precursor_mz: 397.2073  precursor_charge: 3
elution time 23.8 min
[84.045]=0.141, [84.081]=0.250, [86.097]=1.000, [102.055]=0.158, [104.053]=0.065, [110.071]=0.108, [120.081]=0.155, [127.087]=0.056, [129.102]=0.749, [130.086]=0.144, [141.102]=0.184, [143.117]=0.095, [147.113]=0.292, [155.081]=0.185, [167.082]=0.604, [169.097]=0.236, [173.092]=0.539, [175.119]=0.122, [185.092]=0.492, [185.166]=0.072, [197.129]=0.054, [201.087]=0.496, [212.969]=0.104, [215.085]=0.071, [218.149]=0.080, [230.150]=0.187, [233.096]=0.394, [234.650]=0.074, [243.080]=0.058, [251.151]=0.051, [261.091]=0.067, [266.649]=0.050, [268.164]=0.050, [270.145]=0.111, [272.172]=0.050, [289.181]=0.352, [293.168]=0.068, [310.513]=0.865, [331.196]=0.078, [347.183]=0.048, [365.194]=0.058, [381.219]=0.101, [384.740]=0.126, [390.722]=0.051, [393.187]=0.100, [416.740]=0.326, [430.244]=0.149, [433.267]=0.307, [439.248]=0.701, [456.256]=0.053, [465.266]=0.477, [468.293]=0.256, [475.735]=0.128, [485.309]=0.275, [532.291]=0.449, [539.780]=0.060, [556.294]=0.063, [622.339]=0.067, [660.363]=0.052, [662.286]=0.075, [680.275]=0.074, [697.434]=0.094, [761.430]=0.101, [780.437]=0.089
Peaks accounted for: 175.119: y1, 532.291: y4, 266.649: y4++, 761.430: y6, 381.219: y6++, 416.740: y7++, 465.266: y8++, 310.513: y8+++, 261.091: b2, 468.293: y4-CH4SO, 234.650: y4-CH4SO++, 697.434: y6-CH4SO, 384.740: y7-CH4SO++, 433.267: y8-CH4SO++, 456.256: y8-H2O++, 243.080: b2-H2O, 102.055: a1, 233.096: a2, 270.145: internal-PAT, 84.045: E-H2O immonium, 84.081: K-NH3 immonium, 86.097: L/I immonium, 104.053: M immonium
Proposed peptide: EMPATKPLM[+15.9949]R (confident, 99%)
Bonds covered: 5 of 9
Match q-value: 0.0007
Taxon: Bos taurus
Neutral mass: 1188.600 Da

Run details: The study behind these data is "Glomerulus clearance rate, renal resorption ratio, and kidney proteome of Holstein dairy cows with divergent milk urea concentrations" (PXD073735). Species sampled: Bos taurus. Experimental condition: strain: German Holstein; material: kidney cortex and medulla; medium: total mixed ration, 15% crude protein. Protease for the digest: trypsin. The instrument in this experiment was Q Exactive HF.